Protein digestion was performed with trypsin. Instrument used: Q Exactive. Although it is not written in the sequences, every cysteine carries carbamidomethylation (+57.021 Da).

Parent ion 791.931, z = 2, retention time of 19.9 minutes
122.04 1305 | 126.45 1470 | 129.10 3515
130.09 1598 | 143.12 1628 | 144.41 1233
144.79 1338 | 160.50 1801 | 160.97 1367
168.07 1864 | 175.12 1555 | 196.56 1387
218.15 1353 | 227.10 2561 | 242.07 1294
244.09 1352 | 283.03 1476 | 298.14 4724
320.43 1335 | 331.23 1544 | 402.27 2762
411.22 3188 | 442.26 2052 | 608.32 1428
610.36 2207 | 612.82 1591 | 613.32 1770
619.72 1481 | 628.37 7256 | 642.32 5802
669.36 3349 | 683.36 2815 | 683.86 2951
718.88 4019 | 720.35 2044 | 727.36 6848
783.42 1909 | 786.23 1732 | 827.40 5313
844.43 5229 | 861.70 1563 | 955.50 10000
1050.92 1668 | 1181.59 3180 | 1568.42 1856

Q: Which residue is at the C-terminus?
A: Lysine [K].

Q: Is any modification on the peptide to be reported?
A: No modifications to list.

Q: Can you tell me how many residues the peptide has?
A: 15 residues.

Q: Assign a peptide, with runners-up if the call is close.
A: AVAREDANKPEALAK
How sure: 0.99

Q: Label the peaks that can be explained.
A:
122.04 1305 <?> | 126.45 1470 <?> | 129.10 3515 <y1-H2O>
130.09 1598 <y1-NH3> | 143.12 1628 <a2> | 144.41 1233 <?>
144.79 1338 <?> | 160.50 1801 <?> | 160.97 1367 <?>
168.07 1864 <?> | 175.12 1555 <?> | 196.56 1387 <?>
218.15 1353 <y2> | 227.10 2561 <int(PE)> | 242.07 1294 <?>
244.09 1352 <?> | 283.03 1476 <?> | 298.14 4724 <int(PEA)>
320.43 1335 <?> | 331.23 1544 <y3> | 402.27 2762 <y4>
411.22 3188 <int(PEAL)> | 442.26 2052 <?> | 608.32 1428 <?>
610.36 2207 <y6-H2O> | 612.82 1591 <?> | 613.32 1770 <?>
619.72 1481 <?> | 628.37 7256 <y6> | 642.32 5802 <b6>
669.36 3349 <?> | 683.36 2815 <b13^2+> | 683.86 2951 <b13^2+ isotope>
718.88 4019 <b14^2+> | 720.35 2044 <?> | 727.36 6848 <?>
783.42 1909 <prec-NH3^2+> | 786.23 1732 <?> | 827.40 5313 <b8>
844.43 5229 <?> | 861.70 1563 <?> | 955.50 10000 <b9>
1050.92 1668 <?> | 1181.59 3180 <b11> | 1568.42 1856 <?>

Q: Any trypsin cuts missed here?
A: 1 left uncut: after R4.

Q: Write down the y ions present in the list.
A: y2, y3, y4 and y6.